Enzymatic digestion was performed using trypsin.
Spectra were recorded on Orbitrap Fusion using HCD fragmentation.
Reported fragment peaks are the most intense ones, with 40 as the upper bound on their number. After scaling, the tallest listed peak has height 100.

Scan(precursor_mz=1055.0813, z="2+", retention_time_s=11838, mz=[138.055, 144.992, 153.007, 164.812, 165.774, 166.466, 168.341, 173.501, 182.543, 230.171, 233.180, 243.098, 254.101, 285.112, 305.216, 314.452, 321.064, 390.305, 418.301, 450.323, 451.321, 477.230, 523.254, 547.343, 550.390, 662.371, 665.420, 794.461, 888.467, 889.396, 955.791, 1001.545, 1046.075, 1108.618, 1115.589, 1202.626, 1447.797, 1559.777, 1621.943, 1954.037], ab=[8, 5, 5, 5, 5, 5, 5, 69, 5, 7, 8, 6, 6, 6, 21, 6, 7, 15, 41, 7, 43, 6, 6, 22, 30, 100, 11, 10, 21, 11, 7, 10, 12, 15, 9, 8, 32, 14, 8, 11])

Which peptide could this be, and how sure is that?
#1 (+304.21)-IEDPEINSIEDVK(+304.21)	very high

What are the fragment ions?
b3 (662.371), y1 (451.321), b1 (418.301), y10 (1447.797), y2 (550.390), b2 (547.343), cleaved tag (305.216), b5 (888.467), a1 (390.305), y7 (1108.618), b11 (1559.777), parent-H2O²⁺ (1046.075), y3 (665.420), y4 (794.461), b6 (1001.545), b7 (1115.589), b8 (1202.626)

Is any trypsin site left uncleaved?
None were missed.

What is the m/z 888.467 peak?
Ion: b5. m/z: 888.467. Corresponds to the first 5 residues (IEDPE), charge 1+.

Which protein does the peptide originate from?
Protein RRP5 homolog (Pdcd11, Q6NS46), residues 1321 to 1333.